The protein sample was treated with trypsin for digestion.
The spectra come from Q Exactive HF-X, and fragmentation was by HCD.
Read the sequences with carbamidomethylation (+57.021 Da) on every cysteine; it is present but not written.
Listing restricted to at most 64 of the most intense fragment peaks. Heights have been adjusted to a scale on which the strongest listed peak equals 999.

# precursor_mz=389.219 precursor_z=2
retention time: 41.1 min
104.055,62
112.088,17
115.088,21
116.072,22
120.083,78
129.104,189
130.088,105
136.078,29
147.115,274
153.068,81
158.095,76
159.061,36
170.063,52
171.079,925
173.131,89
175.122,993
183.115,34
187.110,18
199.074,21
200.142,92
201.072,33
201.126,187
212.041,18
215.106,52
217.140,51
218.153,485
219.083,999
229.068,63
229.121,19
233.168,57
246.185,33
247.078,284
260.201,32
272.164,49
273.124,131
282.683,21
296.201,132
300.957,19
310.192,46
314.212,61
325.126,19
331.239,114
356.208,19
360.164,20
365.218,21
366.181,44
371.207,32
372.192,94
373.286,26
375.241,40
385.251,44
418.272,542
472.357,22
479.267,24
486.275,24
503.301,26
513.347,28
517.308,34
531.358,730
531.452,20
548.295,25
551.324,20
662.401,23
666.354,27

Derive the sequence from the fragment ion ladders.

With a charge of 2+, the precursor at m/z 389.219 amounts to 776.423 Da as a neutral molecule.

y ladder as read from the C-terminus, with water plus a proton (19.018) as the base:
y1 147.115: +128.097 = K
y2 218.153: +71.038 = A
y3 331.239: +113.086 = L/I
y4 418.272: +87.033 = S
y5 531.358: +113.086 = L/I
y6 662.401: +131.043 = M
Remainder from the last y ion to MH+: 115.03 = D

b ions read from the N-terminal end; the starting point is a proton (1.007):
b2 247.078: +246.071 = tentatively D + M, order unknown
b3 360.164: +113.086 = L/I

It matches DMISIAK, which is 776.410 Da by calculation. The steps do not tell L from I, so the letters chosen there are not shown by the ladders.

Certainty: 0.99
Ions assigned: 104.055 -> immonium M, 129.104 -> y1-H2O, 130.088 -> y1-NH3, 147.115 -> y1, 200.142 -> y2-H2O, 201.126 -> y2-NH3, 218.153 -> y2, 219.083 -> a2, 229.068 -> b2-H2O, 247.078 -> b2, 272.164 -> internal SIA, 314.212 -> y3-NH3, 331.239 -> y3, 360.164 -> b3, 385.251 -> internal ISIA, 418.272 -> y4, 513.347 -> y5-H2O, 531.358 -> y5, 662.401 -> y6
Looks chimeric with: LDHLLAQSLR, 3+, precursor 389.23. Ions: 175.122 -> y1, 229.121 -> b2, 366.181 -> b3, 375.241 -> y3, 479.267 -> b4, 503.301 -> y4